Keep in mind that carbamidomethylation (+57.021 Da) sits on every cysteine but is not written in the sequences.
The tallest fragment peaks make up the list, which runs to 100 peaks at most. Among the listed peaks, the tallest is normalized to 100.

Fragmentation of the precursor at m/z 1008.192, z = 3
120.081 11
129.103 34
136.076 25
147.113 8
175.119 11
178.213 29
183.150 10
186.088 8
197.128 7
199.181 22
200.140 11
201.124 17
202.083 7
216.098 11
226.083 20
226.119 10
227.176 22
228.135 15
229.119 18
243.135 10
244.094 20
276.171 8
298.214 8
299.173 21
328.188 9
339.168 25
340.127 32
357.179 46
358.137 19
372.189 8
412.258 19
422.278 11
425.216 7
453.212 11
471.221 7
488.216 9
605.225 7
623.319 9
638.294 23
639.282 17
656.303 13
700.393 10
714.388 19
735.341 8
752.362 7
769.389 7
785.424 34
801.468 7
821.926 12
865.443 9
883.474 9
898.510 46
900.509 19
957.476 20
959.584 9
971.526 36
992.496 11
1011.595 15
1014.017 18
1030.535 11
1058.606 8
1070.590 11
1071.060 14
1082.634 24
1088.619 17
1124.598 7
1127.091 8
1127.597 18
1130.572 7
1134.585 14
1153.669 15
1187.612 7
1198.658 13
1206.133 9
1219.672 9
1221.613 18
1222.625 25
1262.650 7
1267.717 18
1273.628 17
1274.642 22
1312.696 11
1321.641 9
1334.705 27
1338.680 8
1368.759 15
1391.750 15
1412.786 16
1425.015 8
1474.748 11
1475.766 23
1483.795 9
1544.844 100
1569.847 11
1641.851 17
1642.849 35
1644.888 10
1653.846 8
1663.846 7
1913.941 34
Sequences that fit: {"ENNLNAIIIIGGDDSNTNAAILAEYFKK as its M+1 isotope": "90%"}
Mods: none; Elemental formula: C133H213N35O45; Calculated mass: 3020.5455 Da; Matched intensity: 40%; Observed mass: 3021.554 Da (M+1 peak); Order not fixed by the main ion series: E1-N2, N5-A6, G11-D14, S15-N16, E24-Y25, F26-K27
Labelled peaks: [(120.081, "Imm-F"), (129.103, "y1-H2O"), (136.076, "Imm-Y"), (147.113, "y1"), (216.098, "a2"), (226.083, "b2-H2O"), (228.135, "int. IGG"), (244.094, "b2"), (298.214, "int. AII"), (299.173, "int. LNA"), (340.127, "b3-H2O"), (358.137, "b3"), (412.258, "int. LNAI"), (422.278, "y3"), (453.212, "b4-H2O"), (471.221, "b4"), (638.294, "b6-H2O"), (639.282, "b6-NH3"), (656.303, "b6"), (714.388, "y5"), (752.362, "b7-NH3"), (769.389, "b7"), (785.424, "y6"), (865.443, "b8-NH3"), (898.510, "y7"), (957.476, "y18(2+)"), (1011.595, "y8"), (1014.017, "y19(2+)"), (1082.634, "y9"), (1127.091, "y21(2+)"), (1127.597, "y21(2+)+i"), (1153.669, "y10"), (1267.717, "y11"), (1368.759, "y12"), (1569.847, "y14"), (1913.941, "y18")]

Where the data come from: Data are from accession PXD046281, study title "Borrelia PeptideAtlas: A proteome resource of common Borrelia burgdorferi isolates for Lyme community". Source organism: Borreliella burgdorferi. The sample: run type: fraction series; strain: B31-5A4; extract: total proteome, high pH reversed-phase fractionation; fraction: fraction 9.